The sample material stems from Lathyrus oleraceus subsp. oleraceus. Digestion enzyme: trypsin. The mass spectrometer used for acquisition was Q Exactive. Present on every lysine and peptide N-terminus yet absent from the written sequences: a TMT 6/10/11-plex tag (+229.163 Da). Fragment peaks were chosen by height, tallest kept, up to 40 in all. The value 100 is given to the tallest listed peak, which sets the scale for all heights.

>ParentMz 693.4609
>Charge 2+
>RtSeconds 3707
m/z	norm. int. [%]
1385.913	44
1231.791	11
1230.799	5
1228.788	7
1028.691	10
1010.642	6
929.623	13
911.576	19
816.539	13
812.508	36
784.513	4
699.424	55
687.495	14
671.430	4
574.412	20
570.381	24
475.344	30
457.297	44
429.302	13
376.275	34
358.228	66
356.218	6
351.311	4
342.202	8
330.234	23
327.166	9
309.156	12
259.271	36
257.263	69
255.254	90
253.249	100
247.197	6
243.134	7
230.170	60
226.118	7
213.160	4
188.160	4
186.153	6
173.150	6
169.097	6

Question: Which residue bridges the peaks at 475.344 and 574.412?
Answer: The spacing of 99.068 matches valine (V), whose residue mass is 99.068.

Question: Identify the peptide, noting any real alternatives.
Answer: QVIELVVK
Conf.: 99%
Also possible: n/a

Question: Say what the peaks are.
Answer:
ion	m/z
internal-VI	213.160
intact tag	230.170
internal-IE	243.134
a1	330.234
internal-VIE	342.202
internal-IEL	356.218
b1	358.228
y1	376.275
a2	429.302
b2	457.297
y2	475.344
b3	570.381
y3	574.412
a4	671.430
y4	687.495
b4	699.424
a5	784.513
b5	812.508
y5	816.539
b6	911.576
y6	929.623
b7	1010.642
y7	1028.691
parent	1385.913

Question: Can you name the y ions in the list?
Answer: y1, y2, y3, y4, y5, y6 and y7.

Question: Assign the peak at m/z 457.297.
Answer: At m/z 457.297 the ion is b2, which denotes the first 2 residues (QV), charge 1+.